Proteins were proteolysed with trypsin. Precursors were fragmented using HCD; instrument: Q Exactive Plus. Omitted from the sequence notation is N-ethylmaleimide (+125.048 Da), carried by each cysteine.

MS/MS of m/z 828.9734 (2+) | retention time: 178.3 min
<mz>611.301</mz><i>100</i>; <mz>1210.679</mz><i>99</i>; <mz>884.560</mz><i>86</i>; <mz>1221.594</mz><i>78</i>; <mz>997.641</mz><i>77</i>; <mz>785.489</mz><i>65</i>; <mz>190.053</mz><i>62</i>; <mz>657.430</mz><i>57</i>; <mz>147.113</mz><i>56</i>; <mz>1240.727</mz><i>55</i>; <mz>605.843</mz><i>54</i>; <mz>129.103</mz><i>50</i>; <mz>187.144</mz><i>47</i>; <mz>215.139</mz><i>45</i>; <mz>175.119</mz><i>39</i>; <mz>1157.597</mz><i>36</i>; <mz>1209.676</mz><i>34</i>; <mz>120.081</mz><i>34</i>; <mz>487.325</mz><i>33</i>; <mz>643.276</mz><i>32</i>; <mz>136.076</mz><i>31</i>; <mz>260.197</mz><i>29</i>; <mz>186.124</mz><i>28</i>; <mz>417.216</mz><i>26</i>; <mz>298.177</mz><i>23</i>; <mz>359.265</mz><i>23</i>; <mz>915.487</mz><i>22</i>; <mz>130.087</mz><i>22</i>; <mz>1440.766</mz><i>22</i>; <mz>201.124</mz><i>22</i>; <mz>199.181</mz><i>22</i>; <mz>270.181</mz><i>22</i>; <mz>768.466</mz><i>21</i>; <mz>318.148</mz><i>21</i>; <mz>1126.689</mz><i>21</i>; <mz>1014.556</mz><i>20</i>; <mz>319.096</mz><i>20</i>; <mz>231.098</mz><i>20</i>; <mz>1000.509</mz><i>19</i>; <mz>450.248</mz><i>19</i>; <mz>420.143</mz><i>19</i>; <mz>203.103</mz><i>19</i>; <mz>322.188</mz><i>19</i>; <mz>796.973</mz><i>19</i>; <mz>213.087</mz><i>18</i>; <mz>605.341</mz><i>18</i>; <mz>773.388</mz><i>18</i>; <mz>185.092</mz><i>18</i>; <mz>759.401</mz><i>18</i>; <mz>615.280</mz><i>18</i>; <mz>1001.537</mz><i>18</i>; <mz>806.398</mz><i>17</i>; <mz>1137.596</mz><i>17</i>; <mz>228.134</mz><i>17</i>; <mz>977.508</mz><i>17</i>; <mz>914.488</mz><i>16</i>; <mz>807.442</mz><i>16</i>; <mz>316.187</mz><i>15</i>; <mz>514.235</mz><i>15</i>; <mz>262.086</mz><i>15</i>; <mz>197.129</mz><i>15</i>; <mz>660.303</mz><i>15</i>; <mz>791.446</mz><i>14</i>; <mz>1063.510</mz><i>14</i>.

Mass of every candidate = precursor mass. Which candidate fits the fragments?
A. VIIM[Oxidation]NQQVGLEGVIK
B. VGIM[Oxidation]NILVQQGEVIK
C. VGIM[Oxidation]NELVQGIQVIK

Candidate C, VGIM[Oxidation]NELVQGIQVIK. Count the b and y ions that match: 3 for A, 7 for B and 15 for C.

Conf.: 0.99
Explained peaks:
147.113 y1
260.197 y2
359.265 y3
487.325 y4
657.430 y6
785.489 y7
884.560 y8
997.641 y9
1126.689 y10
1240.727 y11
270.181 b3
417.216 b4
660.303 b6
773.388 b7
1000.509 b9
130.087 y1-NH3
768.466 y7-NH3
514.235 b5-NH3
643.276 b6-NH3
129.103 a2
796.973 p-CH4SO²⁺
318.148 internal GIM[Oxidation]